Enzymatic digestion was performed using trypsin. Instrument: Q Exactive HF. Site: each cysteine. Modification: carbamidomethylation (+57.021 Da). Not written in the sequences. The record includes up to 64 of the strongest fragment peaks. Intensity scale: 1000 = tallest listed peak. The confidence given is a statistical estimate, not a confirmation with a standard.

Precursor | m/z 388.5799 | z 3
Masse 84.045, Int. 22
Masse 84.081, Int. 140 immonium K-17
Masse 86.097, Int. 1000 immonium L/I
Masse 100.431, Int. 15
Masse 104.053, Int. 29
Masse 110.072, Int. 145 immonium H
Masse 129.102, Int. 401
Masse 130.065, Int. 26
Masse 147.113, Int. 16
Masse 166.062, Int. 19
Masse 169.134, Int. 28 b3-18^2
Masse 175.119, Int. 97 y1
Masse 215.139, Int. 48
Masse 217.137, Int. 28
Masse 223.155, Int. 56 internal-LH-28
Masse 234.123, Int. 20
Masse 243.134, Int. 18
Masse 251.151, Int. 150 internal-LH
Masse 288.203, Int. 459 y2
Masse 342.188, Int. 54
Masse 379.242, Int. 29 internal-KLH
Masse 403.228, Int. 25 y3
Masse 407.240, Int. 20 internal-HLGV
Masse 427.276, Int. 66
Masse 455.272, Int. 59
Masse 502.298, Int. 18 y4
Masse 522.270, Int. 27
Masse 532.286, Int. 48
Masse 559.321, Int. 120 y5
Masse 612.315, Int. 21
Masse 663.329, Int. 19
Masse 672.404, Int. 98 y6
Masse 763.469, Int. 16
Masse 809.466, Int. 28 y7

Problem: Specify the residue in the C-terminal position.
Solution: Arginine, R.

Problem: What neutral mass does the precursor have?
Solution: 1162.718 Da = 3 × (m/z − 1.00728).

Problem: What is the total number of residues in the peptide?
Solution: The peptide has 10 residues.

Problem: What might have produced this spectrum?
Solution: IKLHLGVDIR
Probability correct: 99%

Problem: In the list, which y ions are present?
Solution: y1, y2, y3, y4, y5, y6 and y7.

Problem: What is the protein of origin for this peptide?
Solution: Mandelate racemase/muconate lactonizing enzyme family protein (NMQ05_06040, A0ACD4B9G3, Microbacterium maritypicum), residues 181 to 190; the same sequence is also encoded elsewhere (other genes: 2).